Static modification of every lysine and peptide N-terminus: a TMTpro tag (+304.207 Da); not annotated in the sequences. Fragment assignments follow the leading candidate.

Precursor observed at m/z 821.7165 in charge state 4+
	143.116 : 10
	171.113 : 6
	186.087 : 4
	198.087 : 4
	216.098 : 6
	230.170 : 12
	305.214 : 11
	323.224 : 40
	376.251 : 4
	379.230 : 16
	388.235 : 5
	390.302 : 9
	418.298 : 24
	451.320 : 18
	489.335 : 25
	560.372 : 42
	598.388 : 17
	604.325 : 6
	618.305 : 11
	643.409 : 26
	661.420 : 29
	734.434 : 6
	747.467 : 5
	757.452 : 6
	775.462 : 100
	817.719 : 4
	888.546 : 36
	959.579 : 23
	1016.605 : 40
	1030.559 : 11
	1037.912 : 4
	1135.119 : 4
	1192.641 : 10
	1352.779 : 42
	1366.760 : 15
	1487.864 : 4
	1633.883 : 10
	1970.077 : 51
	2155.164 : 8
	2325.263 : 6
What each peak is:
y1	451.320
y16	2325.263
b1	376.251
b2	489.335
b3	560.372
b5	775.462
b6	888.546
b7	959.579
b5-H2O	757.452
a5	747.467
tag ion	305.214
Putative peptide: ALASQIAAEQNLDNDEGLKTAAK
How sure: 90%
Lower-ranked matches: nothing close
Calculated mass: 3282.8241 Da | Precursor error: +3.9 ppm | Bond coverage: 7 of 22 | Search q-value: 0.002 | Protein match: Programmed cell death 6-interacting protein (Pdcd6ip, Q9WU78) | Position in protein: 129-151 | Observed mass: 3282.837 Da | Order not fixed by the main ion series: S4-Q5, A8-A22

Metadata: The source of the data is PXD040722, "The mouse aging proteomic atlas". The material is from Mus musculus. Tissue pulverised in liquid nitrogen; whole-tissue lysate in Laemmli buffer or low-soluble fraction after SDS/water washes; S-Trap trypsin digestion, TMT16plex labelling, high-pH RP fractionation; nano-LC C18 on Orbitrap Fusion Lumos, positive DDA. Recorded for this sample: strain: C57BL/6J; genotype: wild type; mixed in run: ages 6, 15, 24 and 30 months. The proteins underwent trypsin digestion. The spectra were recorded on Orbitrap Fusion Lumos.